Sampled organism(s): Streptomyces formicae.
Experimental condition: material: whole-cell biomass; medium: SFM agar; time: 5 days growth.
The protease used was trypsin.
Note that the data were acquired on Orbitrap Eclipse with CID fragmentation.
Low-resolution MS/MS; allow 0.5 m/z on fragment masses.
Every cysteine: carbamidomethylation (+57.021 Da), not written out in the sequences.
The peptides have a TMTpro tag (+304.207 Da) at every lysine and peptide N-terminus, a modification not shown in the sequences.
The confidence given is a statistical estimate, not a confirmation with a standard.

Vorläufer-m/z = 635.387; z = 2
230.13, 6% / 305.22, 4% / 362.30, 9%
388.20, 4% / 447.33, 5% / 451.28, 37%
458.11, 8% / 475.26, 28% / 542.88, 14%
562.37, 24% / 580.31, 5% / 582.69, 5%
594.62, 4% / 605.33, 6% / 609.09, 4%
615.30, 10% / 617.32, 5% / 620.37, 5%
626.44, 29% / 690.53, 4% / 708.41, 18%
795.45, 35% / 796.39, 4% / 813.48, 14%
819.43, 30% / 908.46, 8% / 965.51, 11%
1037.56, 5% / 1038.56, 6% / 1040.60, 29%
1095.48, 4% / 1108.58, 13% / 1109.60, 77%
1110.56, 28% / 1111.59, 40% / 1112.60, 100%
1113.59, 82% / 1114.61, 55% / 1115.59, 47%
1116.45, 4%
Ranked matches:
#1 GLSAGEK | very strong
PTMs: only the fixed ones
Calculated mass: 1268.7585 Da
Explained intensity: 31%
Backbone bonds with an ion: 5 of 6
Neutral mass: 1268.759 Da
Order not fixed by the main ion series: A4-G5
Assigned peaks: 362.30: b1, 447.33: a2, 451.28: y1, 475.26: b2, 562.37: b3, 580.31: y2, 605.33: a4, 615.30: b4-18, 620.37: y3-17, 626.44: p-18^2, 708.41: y4, 795.45: y5, 796.39: y5 13C, 819.43: b6, 908.46: y6